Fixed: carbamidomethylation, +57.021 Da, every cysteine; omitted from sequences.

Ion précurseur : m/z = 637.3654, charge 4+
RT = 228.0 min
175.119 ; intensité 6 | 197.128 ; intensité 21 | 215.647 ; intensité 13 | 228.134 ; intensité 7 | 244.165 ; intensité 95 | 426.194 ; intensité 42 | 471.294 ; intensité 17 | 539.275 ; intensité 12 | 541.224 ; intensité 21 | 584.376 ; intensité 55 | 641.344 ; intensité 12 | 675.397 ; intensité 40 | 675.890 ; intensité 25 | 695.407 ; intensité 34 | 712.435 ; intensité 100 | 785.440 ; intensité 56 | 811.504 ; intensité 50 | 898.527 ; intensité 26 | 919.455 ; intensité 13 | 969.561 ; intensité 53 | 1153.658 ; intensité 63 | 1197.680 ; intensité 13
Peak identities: y2 +PK = 244.17, y4 +NL = 471.29, y5 +L = 584.38, y6 +Q = 712.44, y7 +V = 811.50, y11 = 1153.66, y13++ +PV = 675.40, b7 = 785.44, b8 +L = 898.53, b9 +A = 969.56, b11 +ID = 1197.68, y6-NH3 = 695.41, internal PV = 197.13, internal VQ = 228.13
Likeliest peptide: VKTDVLELAIDPVGGDIVQLNLPK
Certainty: 90%
Also possible: -
Mods: none
Formula: C115H196N28O36
Bond coverage: 10 of 23
Neutral mass: 2545.432 Da
Stretches of unproven order: V1-E7, I10-D11, P12-V13, G14-I17, N21-L22, P23-K24

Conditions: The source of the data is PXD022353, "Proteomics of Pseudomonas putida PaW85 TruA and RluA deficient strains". Species sampled: Pseudomonas putida KT2440. Recorded for this sample: strain: PaW85 (KT2440 isogenic); material: whole cells; genotype: rluA deletion; medium: M9 glucose + casamino acids; time: mid-log phase. Proteins were subjected to digestion with trypsin. Acquired on LTQ Orbitrap XL.